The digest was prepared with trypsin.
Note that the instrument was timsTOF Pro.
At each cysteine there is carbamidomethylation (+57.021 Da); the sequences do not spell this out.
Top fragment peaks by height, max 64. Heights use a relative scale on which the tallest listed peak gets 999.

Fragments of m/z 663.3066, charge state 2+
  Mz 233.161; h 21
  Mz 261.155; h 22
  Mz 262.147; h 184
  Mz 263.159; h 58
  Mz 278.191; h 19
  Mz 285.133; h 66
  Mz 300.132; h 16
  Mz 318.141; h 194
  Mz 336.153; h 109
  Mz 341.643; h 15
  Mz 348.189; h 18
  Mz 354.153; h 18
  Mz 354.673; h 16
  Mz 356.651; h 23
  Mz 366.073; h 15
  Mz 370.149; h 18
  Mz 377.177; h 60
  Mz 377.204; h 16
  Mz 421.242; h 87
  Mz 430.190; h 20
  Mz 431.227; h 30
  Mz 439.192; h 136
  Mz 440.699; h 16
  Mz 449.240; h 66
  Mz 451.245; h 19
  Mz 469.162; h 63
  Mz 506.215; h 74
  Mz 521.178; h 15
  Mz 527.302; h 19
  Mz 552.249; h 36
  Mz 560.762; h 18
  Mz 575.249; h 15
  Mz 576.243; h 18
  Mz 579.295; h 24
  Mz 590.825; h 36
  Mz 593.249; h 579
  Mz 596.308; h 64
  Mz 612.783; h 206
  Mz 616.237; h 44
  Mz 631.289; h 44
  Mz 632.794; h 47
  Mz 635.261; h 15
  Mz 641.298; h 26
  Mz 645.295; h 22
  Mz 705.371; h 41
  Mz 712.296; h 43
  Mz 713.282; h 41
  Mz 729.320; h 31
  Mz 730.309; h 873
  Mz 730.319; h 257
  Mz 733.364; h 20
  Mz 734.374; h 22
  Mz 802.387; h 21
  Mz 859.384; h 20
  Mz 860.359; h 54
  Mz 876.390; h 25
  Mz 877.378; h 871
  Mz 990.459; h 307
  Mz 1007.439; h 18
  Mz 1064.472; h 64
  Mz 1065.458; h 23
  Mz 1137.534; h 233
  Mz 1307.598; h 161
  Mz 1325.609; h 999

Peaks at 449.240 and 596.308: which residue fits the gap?
The step is 147.068; phenylalanine (F) has residue mass 147.068 and matches it.

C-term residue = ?
R, that is, arginine.

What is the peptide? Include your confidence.
1. TSFLFHSEDSR [99%]

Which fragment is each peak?
262.147 -> y2 | 285.133 -> int FH | 318.141 -> b3-H2O | 336.153 -> b3 | 348.189 -> int SFL | 356.651 -> y6-H2O 2+ | 377.177 -> y3 | 421.242 -> a4 | 430.190 -> y7-H2O 2+ | 431.227 -> b4-H2O | 439.192 -> y7 2+ | 449.240 -> b4 | 469.162 -> int HSED | 506.215 -> y4 | 560.762 -> y9-NH3 2+ | 575.249 -> y5-H2O | 576.243 -> b10 2+ | 593.249 -> y5 | 596.308 -> b5 | 612.783 -> y10 2+ | 705.371 -> a6 | 712.296 -> y6-H2O | 713.282 -> y6-NH3 | 730.309 -> y6 | 733.364 -> b6 | 802.387 -> b7-H2O | 860.359 -> y7-NH3 | 877.378 -> y7 | 990.459 -> y8 | 1064.472 -> b9 | 1137.534 -> y9 | 1325.609 -> precursor

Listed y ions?
y2, y3, y4, y5, y6, y7, y8, y9 and y10.